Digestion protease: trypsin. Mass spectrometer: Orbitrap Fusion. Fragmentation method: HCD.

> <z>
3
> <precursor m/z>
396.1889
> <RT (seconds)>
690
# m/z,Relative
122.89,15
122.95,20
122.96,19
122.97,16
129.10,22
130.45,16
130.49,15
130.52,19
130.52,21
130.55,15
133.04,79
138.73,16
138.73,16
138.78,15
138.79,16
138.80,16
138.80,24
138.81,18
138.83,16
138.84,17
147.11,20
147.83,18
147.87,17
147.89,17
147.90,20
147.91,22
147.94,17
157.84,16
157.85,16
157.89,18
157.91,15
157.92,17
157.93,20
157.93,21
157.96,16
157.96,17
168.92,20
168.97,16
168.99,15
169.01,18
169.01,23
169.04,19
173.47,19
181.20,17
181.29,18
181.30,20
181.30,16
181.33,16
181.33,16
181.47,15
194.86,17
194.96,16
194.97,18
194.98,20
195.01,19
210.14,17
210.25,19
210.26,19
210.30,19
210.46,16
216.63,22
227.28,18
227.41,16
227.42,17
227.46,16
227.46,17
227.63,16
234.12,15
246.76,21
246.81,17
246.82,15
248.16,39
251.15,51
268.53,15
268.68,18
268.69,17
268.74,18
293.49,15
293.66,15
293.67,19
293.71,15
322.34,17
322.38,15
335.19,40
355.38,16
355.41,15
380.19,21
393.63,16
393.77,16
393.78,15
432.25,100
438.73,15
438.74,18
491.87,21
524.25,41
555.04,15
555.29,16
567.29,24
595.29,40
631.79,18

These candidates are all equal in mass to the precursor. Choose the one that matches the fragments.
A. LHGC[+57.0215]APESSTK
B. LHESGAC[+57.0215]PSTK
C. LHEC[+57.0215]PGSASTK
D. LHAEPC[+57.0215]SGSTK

B, which is LHESGAC[+57.0215]PSTK. Compare the matched b and y ions: 4 for A, 9 for B, 5 for C and 4 for D.

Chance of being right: 0.99
Peaks accounted for:
129.10: y1-H2O
133.04: immonium C(cam)
147.11: y1
216.63: y4 2+
248.16: y2
251.15: b2
335.19: y3
380.19: b3
432.25: y4
524.25: b5
567.29: a6
595.29: b6